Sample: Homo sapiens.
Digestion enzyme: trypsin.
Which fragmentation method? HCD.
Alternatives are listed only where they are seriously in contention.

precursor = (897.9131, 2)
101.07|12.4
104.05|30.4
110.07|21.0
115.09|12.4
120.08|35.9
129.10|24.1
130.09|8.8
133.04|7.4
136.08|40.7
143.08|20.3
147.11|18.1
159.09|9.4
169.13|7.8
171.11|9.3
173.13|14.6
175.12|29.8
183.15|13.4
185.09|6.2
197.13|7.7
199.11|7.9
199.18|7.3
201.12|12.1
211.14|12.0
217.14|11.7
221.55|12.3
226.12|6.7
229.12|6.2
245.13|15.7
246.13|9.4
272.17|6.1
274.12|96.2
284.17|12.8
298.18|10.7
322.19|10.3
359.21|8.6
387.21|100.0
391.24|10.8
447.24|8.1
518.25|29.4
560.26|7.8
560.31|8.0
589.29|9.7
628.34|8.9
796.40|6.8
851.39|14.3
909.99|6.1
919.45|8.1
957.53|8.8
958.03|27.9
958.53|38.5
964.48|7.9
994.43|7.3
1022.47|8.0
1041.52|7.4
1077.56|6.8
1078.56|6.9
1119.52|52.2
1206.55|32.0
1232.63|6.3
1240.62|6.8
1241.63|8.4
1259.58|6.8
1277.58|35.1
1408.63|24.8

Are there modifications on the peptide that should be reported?
Yes (carbamylation on the N-terminus).

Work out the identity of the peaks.
m/z 147.11: y1 +K
m/z 284.17: y2 +H
m/z 447.24: y3 +Y
m/z 1022.47: y8
m/z 1119.52: y9 +P
m/z 560.26: y9^2
m/z 1206.55: y10 +S
m/z 1277.58: y11 +A
m/z 1408.63: y12 +M
m/z 143.08: b1 +[+43.0058]-V
m/z 274.12: b2 +M
m/z 387.21: b3 +L
m/z 518.25: b4 +M
m/z 589.29: b5 +A
m/z 129.10: y1-H2O
m/z 130.09: y1-NH3
m/z 1259.58: y11-H2O
m/z 115.09: a1
m/z 246.13: a2
m/z 359.21: a3
m/z 185.09: internal SP
m/z 201.12: internal DL-CO
m/z 217.14: internal ML-CO
m/z 229.12: internal DL
m/z 245.13: internal ML
m/z 104.05: Imm-M
m/z 110.07: Imm-H
m/z 136.08: Imm-Y

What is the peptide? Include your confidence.
[+43.0058]-VMLMASPSMEDLYHK (prob. 0.99)

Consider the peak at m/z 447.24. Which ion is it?
m/z 447.24 is y3: the last 3 residues (YHK), charge 1+.

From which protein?
Cell division cycle and apoptosis regulator protein 1 (CCAR1, Q8IX12), residues 449 to 463.

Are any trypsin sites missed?
Zero missed sites.

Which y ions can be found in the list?
y1, y2, y3, y8, y9, y10, y11 and y12.